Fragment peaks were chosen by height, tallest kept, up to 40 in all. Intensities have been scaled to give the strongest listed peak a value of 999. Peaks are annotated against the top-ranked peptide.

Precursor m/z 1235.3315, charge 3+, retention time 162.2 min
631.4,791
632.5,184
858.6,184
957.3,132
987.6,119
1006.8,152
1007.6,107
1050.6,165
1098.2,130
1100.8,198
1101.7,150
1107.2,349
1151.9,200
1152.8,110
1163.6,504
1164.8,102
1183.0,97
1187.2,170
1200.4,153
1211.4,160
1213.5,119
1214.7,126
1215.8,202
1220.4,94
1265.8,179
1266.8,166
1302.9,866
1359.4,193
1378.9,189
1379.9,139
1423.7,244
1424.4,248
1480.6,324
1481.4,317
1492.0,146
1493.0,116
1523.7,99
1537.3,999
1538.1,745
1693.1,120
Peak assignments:
631.4  y4
858.6  y6
987.6  y7
1100.8  y8
1215.8  y9
1378.9  y10
1492.0  y11
1151.9  b8
1050.6  b17++
1163.6  b19++
1302.9  b21++
1359.4  b22++
1423.7  b23++
1480.6  b24++
1537.3  b25++
632.5  y4 iso1
1101.7  y8 iso1
1152.8  b8 iso1
1379.9  y10 iso1
1493.0  y11 iso1
Potential peptides: {"(tmt)-RVYGSFLVN(deam)PESGYNVSLLYDLENLPASK(tmt)": "50%", "(tmt)-RVYGSFLVNPESGYN(deam)VSLLYDLENLPASK(tmt)": "30%"}
Neutral mass: 3702.973 Da

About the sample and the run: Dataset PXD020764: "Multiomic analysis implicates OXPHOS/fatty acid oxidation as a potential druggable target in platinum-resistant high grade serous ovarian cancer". The specimen is from Homo sapiens. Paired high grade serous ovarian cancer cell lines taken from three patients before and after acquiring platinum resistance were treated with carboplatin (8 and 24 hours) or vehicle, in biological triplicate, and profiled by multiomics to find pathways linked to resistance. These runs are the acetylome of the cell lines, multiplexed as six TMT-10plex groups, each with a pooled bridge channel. Sample conditions: material: cells; health: high grade serous ovarian cancer; extract: acetyl-lysine peptide enrichment (acetylome); multiplexed conditions: cell line pairs (platinum-sensitive and resistant), carboplatin 8 h, 24 h or vehicle, plus bridge channel. Peptides were produced with trypsin as the protease. Measured on Orbitrap Fusion (CID). MS2 resolution: low (0.5 m/z tolerance).